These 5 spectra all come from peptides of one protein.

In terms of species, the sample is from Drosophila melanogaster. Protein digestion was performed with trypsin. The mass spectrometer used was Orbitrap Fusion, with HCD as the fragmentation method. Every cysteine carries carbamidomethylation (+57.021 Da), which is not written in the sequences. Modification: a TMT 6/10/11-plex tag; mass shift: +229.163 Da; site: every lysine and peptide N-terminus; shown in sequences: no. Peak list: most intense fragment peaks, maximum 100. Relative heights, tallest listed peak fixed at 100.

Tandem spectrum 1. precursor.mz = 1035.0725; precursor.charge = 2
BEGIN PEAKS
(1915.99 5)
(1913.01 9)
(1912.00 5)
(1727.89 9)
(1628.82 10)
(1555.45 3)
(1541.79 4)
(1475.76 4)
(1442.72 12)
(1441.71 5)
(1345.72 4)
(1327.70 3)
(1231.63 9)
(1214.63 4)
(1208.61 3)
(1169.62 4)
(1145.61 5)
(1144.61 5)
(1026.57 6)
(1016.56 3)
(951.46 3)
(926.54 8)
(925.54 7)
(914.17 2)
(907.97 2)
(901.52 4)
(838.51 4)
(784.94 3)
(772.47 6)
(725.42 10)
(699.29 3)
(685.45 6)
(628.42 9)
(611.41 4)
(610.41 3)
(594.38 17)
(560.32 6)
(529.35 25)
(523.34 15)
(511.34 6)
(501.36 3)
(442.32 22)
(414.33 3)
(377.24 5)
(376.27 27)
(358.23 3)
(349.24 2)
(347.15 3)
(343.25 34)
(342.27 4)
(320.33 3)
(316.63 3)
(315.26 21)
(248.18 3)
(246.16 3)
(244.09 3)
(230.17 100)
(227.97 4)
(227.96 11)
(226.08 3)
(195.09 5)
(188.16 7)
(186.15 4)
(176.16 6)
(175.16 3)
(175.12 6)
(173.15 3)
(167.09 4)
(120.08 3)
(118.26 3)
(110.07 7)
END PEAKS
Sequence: IVSVGSENESIMAFK - 0.99
Peak assignments:
- 120.08: imm. F
- 226.08: internal EN-H2O
- 230.17: whole tag
- 244.09: internal EN
- 315.26: a1
- 343.25: b1
- 376.27: y1
- 414.33: a2
- 442.32: b2
- 501.36: a3
- 511.34: b3-H2O
- 523.34: y2
- 529.35: b3
- 594.38: y3
- 610.41: b4-H2O
- 628.42: b4
- 685.45: b5
- 725.42: y4
- 772.47: b6
- 838.51: y5
- 901.52: b7
- 925.54: y6
- 926.54: y6 iso1
- 1144.61: b9
- 1145.61: b9 iso1
- 1231.63: b10
- 1327.70: b11-NH3
- 1441.71: y11
- 1475.76: b12

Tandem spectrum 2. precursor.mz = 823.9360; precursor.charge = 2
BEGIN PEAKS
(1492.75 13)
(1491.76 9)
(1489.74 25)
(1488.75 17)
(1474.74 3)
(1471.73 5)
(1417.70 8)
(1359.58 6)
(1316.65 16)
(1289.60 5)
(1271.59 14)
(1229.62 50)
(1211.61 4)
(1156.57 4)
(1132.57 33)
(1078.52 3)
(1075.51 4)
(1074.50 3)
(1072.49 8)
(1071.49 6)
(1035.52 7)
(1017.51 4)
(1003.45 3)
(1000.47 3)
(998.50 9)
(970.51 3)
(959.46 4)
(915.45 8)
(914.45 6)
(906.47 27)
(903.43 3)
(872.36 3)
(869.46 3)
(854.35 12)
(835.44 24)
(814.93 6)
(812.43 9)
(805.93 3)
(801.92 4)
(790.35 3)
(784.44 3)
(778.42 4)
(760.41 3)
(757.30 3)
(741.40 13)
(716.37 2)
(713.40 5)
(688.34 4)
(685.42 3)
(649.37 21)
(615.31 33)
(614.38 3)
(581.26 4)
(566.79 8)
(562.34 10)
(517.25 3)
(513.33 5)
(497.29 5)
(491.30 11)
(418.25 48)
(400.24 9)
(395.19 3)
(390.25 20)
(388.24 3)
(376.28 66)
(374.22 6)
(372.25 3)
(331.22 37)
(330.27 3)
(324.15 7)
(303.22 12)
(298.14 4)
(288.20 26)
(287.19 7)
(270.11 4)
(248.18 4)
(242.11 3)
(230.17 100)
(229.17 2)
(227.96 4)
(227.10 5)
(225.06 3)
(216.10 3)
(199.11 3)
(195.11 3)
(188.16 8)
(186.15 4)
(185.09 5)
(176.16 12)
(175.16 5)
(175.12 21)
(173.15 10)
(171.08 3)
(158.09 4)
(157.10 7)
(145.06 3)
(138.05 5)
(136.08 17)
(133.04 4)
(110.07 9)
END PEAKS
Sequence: TSPPEAGESADK - 0.99
Peak assignments:
- 157.10: internal SP-CO
- 185.09: internal SP
- 195.11: internal PP
- 199.11: internal PE-CO
- 227.10: internal PE
- 230.17: whole tag
- 298.14: internal PEA
- 303.22: a1
- 324.15: internal PPE
- 331.22: b1
- 376.28: y1
- 390.25: a2
- 395.19: internal PPEA
- 400.24: b2-H2O
- 418.25: b2
- 491.30: y2
- 497.29: b3-H2O
- 562.34: y3
- 566.79: y9 2+
- 581.26: internal PPEAGE
- 615.31: y10 2+
- 649.37: y4
- 713.40: a5
- 741.40: b5
- 760.41: y5-H2O
- 778.42: y5
- 784.44: a6
- 812.43: b6
- 814.93: p-H2O 2+
- 835.44: y6
- 869.46: b7
- 906.47: y7
- 970.51: a8
- 998.50: b8
- 1017.51: y8-H2O
- 1035.52: y8
- 1132.57: y9
- 1156.57: b10
- 1211.61: y10-H2O
- 1229.62: y10
- 1271.59: b11
- 1316.65: y11

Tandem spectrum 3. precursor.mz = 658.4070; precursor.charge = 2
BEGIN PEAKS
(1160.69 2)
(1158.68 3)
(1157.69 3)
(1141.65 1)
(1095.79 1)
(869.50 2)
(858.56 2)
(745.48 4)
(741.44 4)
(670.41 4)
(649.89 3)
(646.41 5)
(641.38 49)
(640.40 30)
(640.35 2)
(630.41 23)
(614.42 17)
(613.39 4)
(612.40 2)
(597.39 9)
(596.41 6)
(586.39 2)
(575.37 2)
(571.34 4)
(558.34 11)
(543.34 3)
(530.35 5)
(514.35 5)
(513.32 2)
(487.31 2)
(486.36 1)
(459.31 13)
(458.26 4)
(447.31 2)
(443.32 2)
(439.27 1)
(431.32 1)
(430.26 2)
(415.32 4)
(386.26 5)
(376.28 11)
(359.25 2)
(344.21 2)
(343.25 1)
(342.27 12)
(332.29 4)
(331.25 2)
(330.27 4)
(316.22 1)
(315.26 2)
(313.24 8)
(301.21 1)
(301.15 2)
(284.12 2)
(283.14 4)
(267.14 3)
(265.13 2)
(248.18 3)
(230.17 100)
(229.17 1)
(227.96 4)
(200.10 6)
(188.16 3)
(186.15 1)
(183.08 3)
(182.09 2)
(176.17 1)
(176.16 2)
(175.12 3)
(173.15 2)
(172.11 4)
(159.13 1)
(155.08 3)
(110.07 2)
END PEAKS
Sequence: NNIVAQAK - 0.99
Peak assignments:
- 230.17: whole tag
- 316.22: a1
- 344.21: b1
- 359.25: y1-NH3
- 376.28: y1
- 430.26: a2
- 447.31: y2
- 458.26: b2
- 543.34: a3
- 558.34: y3-NH3
- 571.34: b3
- 575.37: y3
- 646.41: y4
- 649.89: p-NH3 2+
- 670.41: b4
- 741.44: b5
- 745.48: y5
- 858.56: y6
- 869.50: b6

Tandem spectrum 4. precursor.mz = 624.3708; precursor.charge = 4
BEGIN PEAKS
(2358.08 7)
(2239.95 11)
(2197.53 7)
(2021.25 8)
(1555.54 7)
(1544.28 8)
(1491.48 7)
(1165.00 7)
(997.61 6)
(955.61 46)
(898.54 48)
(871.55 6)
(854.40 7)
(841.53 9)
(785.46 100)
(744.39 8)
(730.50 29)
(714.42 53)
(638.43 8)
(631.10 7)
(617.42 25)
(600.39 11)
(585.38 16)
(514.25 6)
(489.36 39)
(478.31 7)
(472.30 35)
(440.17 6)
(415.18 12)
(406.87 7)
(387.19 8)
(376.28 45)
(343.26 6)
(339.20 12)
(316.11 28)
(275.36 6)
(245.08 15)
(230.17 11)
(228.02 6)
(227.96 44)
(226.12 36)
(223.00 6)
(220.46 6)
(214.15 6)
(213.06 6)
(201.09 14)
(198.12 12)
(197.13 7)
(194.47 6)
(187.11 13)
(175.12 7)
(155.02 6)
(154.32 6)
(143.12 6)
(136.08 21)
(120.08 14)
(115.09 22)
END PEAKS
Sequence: LEIEALVAEDVQPQLQLK - 0.99
Peak assignments:
- 198.12: internal QP-CO
- 201.09: internal EA
- 226.12: internal QP
- 230.17: whole tag
- 245.08: internal ED
- 316.11: internal AED
- 339.20: internal PQL
- 343.26: b1
- 376.28: y1
- 415.18: internal VAED
- 472.30: b2
- 478.31: y6 2+
- 489.36: y2
- 585.38: b3
- 600.39: y3-NH3
- 617.42: y3
- 714.42: b4
- 730.50: y4
- 785.46: b5
- 841.53: y5-NH3
- 898.54: b6
- 955.61: y6
- 997.61: b7

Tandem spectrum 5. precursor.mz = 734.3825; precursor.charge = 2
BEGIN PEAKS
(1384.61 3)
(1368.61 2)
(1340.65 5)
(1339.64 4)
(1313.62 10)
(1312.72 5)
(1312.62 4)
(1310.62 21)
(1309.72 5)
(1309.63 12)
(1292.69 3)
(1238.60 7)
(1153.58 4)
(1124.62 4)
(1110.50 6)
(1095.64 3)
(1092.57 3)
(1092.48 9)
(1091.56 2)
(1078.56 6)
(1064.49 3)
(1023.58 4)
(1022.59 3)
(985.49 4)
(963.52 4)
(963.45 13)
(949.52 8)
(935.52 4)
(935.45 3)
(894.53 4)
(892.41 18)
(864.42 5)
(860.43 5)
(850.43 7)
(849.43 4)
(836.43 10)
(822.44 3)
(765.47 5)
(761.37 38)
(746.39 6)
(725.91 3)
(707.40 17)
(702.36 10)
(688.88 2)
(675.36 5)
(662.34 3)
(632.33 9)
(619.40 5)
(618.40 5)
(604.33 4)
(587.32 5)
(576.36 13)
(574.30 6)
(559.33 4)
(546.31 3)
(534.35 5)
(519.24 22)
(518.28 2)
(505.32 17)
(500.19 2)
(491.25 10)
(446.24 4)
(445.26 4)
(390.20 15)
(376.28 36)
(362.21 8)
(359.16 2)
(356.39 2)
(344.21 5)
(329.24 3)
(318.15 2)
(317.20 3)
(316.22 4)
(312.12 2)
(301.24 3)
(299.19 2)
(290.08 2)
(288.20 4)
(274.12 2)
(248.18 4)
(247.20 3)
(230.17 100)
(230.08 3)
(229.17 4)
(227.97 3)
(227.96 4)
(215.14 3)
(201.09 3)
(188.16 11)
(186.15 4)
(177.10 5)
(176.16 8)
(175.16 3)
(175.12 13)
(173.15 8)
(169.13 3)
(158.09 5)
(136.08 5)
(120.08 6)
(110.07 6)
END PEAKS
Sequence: CELEMAEK - 0.99
Peak assignments:
- 230.17: whole tag
- 362.21: a1
- 376.28: y1
- 390.20: b1
- 491.25: a2
- 505.32: y2
- 519.24: b2
- 559.33: y3-NH3
- 576.36: y3
- 604.33: a3
- 632.33: b3
- 707.40: y4
- 761.37: b4
- 836.43: y5
- 864.42: a5
- 892.41: b5
- 935.45: a6
- 949.52: y6
- 963.45: b6
- 1078.56: y7

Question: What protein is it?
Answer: Tripeptidyl-peptidase 2 (TppII, Q9V6K1).

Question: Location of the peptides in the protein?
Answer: NNIVAQAK (220-227), IVSVGSENESIMAFK (823-837), LEIEALVAEDVQPQLQLK (888-905), CELEMAEK (1208-1215), TSPPEAGESADK (1257-1268).

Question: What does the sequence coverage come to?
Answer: 61 of 1441 residues, which is 4%.